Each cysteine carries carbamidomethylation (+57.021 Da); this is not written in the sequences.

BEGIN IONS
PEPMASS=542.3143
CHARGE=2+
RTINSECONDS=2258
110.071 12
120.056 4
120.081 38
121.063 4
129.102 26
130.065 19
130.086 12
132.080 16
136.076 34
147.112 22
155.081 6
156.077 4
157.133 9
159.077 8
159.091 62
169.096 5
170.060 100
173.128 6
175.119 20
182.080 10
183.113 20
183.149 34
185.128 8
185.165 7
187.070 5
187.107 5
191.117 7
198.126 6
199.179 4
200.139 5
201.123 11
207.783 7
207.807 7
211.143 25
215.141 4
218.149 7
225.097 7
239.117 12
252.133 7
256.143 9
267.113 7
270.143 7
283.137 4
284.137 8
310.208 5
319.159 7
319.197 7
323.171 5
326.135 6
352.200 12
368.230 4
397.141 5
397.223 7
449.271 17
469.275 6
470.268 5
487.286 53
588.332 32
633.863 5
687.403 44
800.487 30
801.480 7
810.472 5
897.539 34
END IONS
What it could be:
* WPIVTPATAK, probability 0.99
Calculated mass: 1082.6124 Da | Precursor mass error: +1.5 ppm | Cleavages seen: 8 of 9 | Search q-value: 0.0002 | Residues the ladder does not order: P6-A7
Ions assigned:
y1 +K	147.112
y2 +A	218.149
y3 +T	319.197
y5 +PA	487.286
y6 +T	588.332
y7 +V	687.403
y8 +I	800.487
y9 +P	897.539
y9 2+	449.271
b2 +WP	284.137
b3 +I	397.223
y1-H2O	129.102
y1-NH3	130.086
y2-H2O	200.139
y2-NH3	201.123
y5-H2O	469.275
a2	256.143
int. TPA-H2O	252.133
int. TPA	270.143
Imm-W	159.091

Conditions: The digestion used trypsin. Setup: Q Exactive, HCD.